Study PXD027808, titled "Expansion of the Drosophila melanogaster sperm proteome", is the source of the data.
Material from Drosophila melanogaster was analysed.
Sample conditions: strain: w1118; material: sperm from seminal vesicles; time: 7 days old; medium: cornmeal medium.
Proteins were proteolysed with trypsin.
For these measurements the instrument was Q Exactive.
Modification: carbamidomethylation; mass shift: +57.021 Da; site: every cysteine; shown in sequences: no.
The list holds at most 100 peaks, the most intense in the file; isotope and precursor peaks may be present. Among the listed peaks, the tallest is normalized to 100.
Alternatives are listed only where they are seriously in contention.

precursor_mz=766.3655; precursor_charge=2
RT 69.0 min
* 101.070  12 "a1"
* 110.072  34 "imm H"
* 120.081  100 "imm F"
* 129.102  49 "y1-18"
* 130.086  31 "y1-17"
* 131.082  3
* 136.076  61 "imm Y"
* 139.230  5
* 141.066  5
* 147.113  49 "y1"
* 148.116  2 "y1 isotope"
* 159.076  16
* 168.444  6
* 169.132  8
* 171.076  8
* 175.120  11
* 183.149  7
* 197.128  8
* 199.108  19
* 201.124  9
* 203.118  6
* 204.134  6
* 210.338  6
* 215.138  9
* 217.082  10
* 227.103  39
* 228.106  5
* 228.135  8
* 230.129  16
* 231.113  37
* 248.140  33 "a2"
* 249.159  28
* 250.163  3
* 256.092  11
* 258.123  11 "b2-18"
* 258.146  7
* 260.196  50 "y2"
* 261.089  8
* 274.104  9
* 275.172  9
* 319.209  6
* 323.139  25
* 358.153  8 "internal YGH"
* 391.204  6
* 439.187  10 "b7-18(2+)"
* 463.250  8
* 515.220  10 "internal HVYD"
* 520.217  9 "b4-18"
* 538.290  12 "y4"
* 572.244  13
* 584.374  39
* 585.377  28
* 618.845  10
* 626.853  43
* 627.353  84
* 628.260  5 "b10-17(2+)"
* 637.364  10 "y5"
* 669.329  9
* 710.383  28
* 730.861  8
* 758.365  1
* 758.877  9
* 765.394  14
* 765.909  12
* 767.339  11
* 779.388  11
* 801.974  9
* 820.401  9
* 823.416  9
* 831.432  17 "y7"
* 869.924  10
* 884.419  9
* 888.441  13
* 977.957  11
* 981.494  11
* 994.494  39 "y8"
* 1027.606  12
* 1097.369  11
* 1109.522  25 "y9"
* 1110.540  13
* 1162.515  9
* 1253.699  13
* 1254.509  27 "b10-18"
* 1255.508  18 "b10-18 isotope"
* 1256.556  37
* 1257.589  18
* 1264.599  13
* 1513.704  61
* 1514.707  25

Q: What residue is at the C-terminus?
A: Lysine, written K.

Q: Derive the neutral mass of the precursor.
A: 1530.716 Da, from (m/z − 1.00728) × 2.

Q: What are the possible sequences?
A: QFFDYGHVYDLK
Est. probability: 0.99

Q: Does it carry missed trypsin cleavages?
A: No missed sites.

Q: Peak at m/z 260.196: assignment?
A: m/z 260.196 represents y2, namely the last 2 residues (LK), charge 1+.

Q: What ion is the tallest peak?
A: m/z 120.081 = imm F; the immonium ion of phenylalanine.

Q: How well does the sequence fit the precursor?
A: The calculated m/z equals 766.3644; accordingly, the error equals +1.4 ppm.